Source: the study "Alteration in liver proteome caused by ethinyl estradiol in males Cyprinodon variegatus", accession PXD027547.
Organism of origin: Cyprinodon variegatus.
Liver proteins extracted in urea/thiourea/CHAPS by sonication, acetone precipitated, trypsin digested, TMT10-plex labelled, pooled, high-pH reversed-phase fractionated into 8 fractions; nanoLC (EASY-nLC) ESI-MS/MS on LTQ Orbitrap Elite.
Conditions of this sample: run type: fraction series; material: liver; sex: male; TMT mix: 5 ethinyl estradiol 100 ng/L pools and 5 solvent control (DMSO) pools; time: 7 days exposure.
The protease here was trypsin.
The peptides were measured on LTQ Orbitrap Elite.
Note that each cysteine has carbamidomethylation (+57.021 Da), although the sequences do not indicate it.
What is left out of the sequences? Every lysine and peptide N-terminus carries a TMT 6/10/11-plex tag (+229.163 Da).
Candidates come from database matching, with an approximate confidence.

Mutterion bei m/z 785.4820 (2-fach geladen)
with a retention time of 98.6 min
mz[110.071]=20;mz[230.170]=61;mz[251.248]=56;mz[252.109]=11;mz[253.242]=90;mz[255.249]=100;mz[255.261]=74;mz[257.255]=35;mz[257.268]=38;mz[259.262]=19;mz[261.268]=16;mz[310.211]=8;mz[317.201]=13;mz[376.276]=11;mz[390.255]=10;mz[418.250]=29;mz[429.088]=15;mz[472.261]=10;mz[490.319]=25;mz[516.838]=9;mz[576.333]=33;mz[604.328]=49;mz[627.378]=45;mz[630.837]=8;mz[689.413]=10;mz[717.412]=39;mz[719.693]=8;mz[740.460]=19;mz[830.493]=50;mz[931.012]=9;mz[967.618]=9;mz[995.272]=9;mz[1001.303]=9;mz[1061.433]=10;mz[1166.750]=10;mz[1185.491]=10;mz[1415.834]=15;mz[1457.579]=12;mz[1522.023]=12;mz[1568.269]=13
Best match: STWIIIHNK
Est. probability: 0.99
Mods: only the fixed ones
Monoisotopic mass: 1568.9444 Da
Precursor error: +3.2 ppm
Explained intensity: 40%
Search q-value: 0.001
Marked peaks: 110.071: imm H, 230.170: tag ion, 317.201: b1, 376.276: y1, 390.255: a2, 418.250: b2, 490.319: y2, 576.333: a3, 604.328: b3, 627.378: y3, 689.413: a4, 717.412: b4, 740.460: y4, 830.493: b5